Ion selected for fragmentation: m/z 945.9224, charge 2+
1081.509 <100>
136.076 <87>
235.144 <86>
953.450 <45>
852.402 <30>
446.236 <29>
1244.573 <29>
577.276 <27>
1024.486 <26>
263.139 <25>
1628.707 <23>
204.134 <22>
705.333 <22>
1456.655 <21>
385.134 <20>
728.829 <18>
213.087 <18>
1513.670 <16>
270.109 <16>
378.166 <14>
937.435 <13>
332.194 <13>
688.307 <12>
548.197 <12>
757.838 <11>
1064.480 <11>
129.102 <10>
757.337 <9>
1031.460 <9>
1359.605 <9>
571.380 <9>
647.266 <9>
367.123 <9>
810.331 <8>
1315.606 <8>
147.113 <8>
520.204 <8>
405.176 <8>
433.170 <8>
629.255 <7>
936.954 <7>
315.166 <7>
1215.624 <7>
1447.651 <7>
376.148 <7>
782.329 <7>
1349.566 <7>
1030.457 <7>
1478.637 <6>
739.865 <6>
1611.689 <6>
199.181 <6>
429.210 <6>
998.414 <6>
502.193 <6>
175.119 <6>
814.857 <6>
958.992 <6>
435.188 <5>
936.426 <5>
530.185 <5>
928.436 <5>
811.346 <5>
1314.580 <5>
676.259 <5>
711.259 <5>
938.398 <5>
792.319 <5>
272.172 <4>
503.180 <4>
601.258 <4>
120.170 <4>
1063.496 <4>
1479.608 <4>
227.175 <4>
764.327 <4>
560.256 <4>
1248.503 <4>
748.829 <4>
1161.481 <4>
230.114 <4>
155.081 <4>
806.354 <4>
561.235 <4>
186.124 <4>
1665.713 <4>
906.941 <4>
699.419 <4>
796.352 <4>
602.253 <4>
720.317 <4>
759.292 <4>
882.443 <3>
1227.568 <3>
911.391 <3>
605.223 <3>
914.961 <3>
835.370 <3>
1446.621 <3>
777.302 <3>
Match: YVDGPDYGATFQMNQGK
Certainty: firm
Molecular formula: C83H119N21O28S; Calculated mass: 1889.8254 Da; Precursor mass error: +2.6 ppm; Bond coverage: 15 of 16; Protein's organism: Bacteroides intestinalis; Residues the ladder does not order: Y1-V2
Matched peaks:
* 1081.51 = y10
* 136.08 = imm(Y)
* 235.14 = a2
* 953.45 = y8
* 852.40 = y7
* 446.24 = y4
* 1244.57 = y11
* 577.28 = y5
* 1024.49 = y9
* 263.14 = b2
* 1628.71 = y15
* 204.13 = y2
* 705.33 = y6
* 1456.66 = y13
* 385.13 = int. DGPD
* 728.83 = y13²⁺
* 213.09 = int. PD
* 1513.67 = y14
* 270.11 = int. DGP
* 378.17 = b3
* 332.19 = y3
* 688.31 = y6-NH3
* 757.84 = y14²⁺ isotope
* 1064.48 = y10-NH3
* 129.10 = y1-H2O
* 757.34 = y14²⁺
* 1359.61 = y12
* 647.27 = b6
* 810.33 = b7
* 147.11 = y1
* 433.17 = int. GPDY
* 629.26 = b6-H2O
* 315.17 = y3-NH3
* 376.15 = int. PDY
* 429.21 = y4-NH3
* 814.86 = y15²⁺
* 435.19 = b4
* 936.43 = y8-NH3
* 792.32 = b7-H2O
* 1063.50 = y10-H2O
* 748.83 = y14-NH3²⁺
* 230.11 = int. GAT
* 155.08 = int. GP
* 186.12 = y2-H2O
* 720.32 = y13-NH3²⁺
* 835.37 = y7-NH3

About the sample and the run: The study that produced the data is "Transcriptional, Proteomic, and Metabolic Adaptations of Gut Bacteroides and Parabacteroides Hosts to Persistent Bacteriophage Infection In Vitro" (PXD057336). Digestion protease: trypsin. MS/MS on Orbitrap Exploris 480, fragmentation by HCD.